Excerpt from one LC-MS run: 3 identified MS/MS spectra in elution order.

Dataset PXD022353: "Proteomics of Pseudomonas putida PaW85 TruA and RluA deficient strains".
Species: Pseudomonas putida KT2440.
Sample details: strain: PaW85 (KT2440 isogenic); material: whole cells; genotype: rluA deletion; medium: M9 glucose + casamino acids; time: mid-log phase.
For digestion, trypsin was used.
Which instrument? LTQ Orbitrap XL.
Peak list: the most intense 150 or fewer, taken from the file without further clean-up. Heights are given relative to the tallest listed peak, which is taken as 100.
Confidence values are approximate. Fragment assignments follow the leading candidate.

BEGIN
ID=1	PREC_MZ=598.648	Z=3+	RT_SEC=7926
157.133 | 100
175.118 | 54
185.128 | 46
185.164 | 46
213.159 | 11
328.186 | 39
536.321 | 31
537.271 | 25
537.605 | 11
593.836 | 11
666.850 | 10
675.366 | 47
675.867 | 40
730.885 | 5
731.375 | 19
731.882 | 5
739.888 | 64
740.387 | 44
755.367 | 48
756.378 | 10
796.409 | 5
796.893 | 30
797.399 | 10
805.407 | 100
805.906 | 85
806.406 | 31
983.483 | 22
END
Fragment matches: y1 +R 175.118 | y9++ 536.321 | y10++ +D 593.836 | y11++ +Y 675.366 | y12++ +E 739.888 | y13++ +M 805.407 | y13+++ 537.271 | b2 +AL 185.128 | y11-NH3++ 666.850 | y12-H2O++ 730.885 | y12-NH3++ 731.375 | y13-H2O++ 796.409 | y13-NH3++ 796.893 | a2 157.133 | y13+++ isotope 537.605 | y11++ isotope 675.867 | y12-NH3++ isotope 731.882 | y12++ isotope 740.387 | y13-NH3++ isotope 797.399 | y13++ isotope 805.906 | y13++ 2nd isotope 806.406
Top hit: ALMEYDETLRGALRR
Confidence: probable
Matched intensity: 81%; Bonds covered: 6 of 14; From protein: Small ribosomal subunit protein uS9 (rpsI, Q88N96); Observed mass: 1792.922 Da; Residues whose order the peaks leave open: A1-L2, E7-R14

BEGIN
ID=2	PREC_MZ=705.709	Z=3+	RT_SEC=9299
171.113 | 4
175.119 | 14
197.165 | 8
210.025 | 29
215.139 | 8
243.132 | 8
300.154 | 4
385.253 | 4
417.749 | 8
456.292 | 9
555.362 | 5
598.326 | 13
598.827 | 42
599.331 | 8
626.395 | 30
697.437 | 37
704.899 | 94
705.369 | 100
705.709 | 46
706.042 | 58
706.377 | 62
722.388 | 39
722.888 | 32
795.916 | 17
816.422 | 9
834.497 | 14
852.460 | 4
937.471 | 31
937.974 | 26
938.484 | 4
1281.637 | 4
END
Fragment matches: y1 +R 175.119 | y3 +PL 385.253 | y4 +A 456.292 | y5 +V 555.362 | y6 +A 626.395 | y7 +A 697.437 | y8 +H 834.497 | y8++ 417.749 | y15++ 816.422 | y17++ +LE 937.471 | b11 1281.637 | p+++ 705.709 | internal AV 171.113 | internal LE-CO 215.139 | internal LE 243.132 | p+++ isotope 706.042 | p+++ 2nd isotope 706.377 | y17++ isotope 937.974 | y17++ 2nd isotope 938.484
Top hit: KILEETYGEFAHAAVAPLR
Confidence: confident
Matched intensity: 49%; Bonds covered: 9 of 18; From protein: Threonine synthase (thrC, Q88MU7); Observed mass: 2114.105 Da; Residues whose order the peaks leave open: K1-I2, L3-E4, E5-A11, P17-L18

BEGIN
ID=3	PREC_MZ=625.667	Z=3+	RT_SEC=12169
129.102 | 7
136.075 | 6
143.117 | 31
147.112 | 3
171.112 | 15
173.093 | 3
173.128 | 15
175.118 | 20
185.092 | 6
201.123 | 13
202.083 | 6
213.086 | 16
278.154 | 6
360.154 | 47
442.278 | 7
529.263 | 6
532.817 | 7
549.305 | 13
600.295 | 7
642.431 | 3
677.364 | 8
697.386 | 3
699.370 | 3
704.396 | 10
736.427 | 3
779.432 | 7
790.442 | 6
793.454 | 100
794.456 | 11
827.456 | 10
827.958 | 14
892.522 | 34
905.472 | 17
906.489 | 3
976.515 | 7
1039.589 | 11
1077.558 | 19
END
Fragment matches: y1 +K 147.112 | y2 +M 278.154 | y5 +TAV 549.305 | y6 +Q 677.364 | y7 +L 790.442 | y8 +D 905.472 | y9 +A 976.515 | y10 +T 1077.558 | b2 +AV 171.112 | b6 600.295 | b7 +V 699.370 | y1-H2O 129.102 | a2 143.117
Top hit: AVSNLDVVTADLQTAVMK
Confidence: confident
Matched intensity: 28%; Bonds covered: 11 of 17; From protein: Chemotaxis protein CheA (cheA, Q88EW4); Observed mass: 1873.979 Da; Residues whose order the peaks leave open: A1-V2, S3-D6, T14-V16